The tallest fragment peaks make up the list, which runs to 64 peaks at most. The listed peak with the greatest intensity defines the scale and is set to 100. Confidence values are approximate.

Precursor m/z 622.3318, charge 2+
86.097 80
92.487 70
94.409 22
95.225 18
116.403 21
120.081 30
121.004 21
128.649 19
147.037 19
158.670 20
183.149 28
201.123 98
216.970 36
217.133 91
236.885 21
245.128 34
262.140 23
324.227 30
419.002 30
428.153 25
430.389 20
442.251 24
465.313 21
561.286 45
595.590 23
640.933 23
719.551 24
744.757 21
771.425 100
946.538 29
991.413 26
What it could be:
- DLPFPIIADDK, probability 0.90
Intensity explained: 37% | Precursor neutral mass: 1242.649 Da
Interpreted peaks: 86.097: imm. L/I, 120.081: imm. F, 201.123: a2, 262.140: y2, 324.227: PII internal, 561.286: y5, 771.425: y7

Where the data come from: The material is from Sparus aurata. Recorded for this sample: material: liver; trial: net handling; time: 45 days. Protein digestion was performed with trypsin. MS instrument: Q Exactive.